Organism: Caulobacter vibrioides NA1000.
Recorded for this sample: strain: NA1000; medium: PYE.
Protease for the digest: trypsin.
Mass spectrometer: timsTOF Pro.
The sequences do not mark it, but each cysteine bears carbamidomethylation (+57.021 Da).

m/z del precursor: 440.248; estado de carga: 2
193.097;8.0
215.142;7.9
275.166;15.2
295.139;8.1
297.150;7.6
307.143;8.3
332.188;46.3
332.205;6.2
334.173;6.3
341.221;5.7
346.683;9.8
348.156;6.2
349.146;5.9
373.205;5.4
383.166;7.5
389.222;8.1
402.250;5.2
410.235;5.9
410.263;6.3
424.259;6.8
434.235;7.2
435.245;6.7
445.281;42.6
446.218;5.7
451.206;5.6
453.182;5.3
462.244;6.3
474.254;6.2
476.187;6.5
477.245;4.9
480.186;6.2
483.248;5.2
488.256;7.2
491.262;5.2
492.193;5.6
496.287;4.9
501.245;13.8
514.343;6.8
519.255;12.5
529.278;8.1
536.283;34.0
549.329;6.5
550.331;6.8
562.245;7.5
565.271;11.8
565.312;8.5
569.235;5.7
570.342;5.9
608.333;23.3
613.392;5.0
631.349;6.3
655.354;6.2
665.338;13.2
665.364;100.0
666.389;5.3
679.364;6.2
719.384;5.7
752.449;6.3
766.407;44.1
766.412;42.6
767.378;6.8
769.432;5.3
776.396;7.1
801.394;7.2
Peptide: LTGYLGAGK, almost certain
Modifications: none; Elemental formula: C40H66N10O12; Calculated monoisotopic mass: 878.4862 Da; Matched intensity: 39%; Bond coverage: 6 of 8; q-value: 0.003; From protein: Low-affinity zinc transport protein (CCNA_00323, A0A0H3C3B1); Position in protein: 16-24; Measured neutral mass: 878.481 Da; Stretches of unproven order: A7-K9
Annotation: 215.142 [b2] | 275.166 [y3] | 332.188 [y4] | 334.173 [internal-GYL] | 445.281 [y5] | 608.333 [y6] | 665.364 [y7] | 766.407 [y8]